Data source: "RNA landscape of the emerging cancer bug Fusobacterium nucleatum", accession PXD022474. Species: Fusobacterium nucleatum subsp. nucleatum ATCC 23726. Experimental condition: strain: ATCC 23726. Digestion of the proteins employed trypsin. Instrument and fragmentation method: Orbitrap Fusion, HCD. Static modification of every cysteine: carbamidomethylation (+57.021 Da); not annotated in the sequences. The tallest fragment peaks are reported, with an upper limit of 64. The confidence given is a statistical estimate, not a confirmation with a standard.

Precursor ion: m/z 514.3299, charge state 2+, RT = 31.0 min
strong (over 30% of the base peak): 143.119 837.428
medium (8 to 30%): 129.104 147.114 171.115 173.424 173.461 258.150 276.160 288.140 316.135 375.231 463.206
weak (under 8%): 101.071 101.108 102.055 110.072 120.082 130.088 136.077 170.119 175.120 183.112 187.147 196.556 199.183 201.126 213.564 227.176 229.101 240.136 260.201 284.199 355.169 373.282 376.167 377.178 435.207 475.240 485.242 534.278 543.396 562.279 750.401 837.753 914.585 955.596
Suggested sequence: LGSNIGLLIK
Match confidence: secure, 99%
Not ruled out: nothing close
Elemental formula: C47H86N12O13; Calculated monoisotopic mass: 1026.6437 Da; Precursor error: +1.5 ppm; Backbone bonds with an ion: 7 of 9; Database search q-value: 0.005; Organism: Fusobacterium nucleatum; Measured neutral mass: 1026.645 Da; Stretches of unproven order: N4-I5, G6-L7
Annotated peaks: 143.119 a2, 171.115 b2, 147.114 y1, 129.104 y1-H2O, 258.150 b3, 543.396 y5, 130.088 y1-NH3, 914.585 y9, 373.282 y3, 260.201 y2, 240.136 b3-H2O, 355.169 b4-NH3, 101.108 imm. K